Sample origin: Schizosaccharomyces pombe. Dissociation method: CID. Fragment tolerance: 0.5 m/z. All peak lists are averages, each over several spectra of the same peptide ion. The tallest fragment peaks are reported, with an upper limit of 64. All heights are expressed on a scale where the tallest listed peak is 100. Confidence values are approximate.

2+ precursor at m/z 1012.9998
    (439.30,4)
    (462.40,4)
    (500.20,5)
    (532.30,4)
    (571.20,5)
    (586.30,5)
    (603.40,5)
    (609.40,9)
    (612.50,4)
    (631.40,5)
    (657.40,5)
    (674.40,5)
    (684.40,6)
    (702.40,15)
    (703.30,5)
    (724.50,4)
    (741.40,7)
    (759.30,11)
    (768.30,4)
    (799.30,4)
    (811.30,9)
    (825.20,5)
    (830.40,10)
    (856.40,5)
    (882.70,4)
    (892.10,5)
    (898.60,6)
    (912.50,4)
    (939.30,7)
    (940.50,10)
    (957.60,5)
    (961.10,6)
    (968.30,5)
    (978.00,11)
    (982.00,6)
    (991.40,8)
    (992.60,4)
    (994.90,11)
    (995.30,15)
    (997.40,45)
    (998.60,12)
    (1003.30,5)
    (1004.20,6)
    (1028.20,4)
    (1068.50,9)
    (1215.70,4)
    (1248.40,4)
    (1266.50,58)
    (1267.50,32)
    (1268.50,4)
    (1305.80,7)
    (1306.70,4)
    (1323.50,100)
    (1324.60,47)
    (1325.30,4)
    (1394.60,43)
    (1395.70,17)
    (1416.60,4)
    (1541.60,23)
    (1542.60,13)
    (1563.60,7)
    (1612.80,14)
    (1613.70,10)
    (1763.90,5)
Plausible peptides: {"LEAVAFAGPTAGESDFSLSR": 0.99}
Modifications: none
Monoisotopic mass: 2023.9851 Da
Bond coverage: 15 of 19
Residues whose order the peaks leave open: L1-E2, A3-V4, S17-L18, S19-R20
Peaks accounted for: 462.40 is y4, 609.40 is y5, 724.50 is y6, 811.30 is y7, 940.50 is y8, 997.40 is y9, 1068.50 is y10, 1266.50 is y12, 1323.50 is y13, 1394.60 is y14, 1541.60 is y15, 1612.80 is y16, 892.10 is y18++, 631.40 is b6, 702.40 is b7, 759.30 is b8, 856.40 is b9, 957.60 is b10, 1416.60 is b15, 1563.60 is b16, 1763.90 is b18, 1248.40 is y12-H2O, 684.40 is b7-H2O, 741.40 is b8-H2O, 939.30 is b10-H2O, 603.40 is a6, 674.40 is a7, 703.30 is b7 isotope, 998.60 is y9 isotope, 1267.50 is y12 isotope, 1324.60 is y13 isotope, 1395.70 is y14 isotope, 1542.60 is y15 isotope, 1613.70 is y16 isotope